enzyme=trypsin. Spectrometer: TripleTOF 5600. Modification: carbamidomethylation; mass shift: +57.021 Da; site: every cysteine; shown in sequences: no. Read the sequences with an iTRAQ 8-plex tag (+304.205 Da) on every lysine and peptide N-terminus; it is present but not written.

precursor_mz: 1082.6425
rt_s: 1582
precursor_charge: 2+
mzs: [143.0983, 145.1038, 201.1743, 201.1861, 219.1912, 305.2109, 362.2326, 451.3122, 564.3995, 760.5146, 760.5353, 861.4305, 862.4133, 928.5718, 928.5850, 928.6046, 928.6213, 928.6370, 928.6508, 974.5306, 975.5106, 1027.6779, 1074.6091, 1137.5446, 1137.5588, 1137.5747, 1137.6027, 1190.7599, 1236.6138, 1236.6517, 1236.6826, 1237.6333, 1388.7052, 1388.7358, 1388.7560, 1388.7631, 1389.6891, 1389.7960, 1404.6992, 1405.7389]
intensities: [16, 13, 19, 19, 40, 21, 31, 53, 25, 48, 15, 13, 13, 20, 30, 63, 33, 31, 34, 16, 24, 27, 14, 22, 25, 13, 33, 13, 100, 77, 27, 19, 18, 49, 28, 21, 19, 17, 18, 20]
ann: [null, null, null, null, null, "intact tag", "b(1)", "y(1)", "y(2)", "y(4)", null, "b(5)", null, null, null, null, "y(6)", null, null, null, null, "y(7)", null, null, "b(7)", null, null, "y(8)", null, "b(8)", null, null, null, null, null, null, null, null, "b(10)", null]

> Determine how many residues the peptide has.
It has 14 residues.

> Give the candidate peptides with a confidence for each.
GPQCNLYVPAPVLK (0.99)

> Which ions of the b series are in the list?
b1, b5, b7, b8 and b10.

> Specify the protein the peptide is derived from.
Beta-galactosidase (Ahy_B08g094380, A0A444Y8S4), residues 652 to 665 (not unique: other genes encoding it, 1).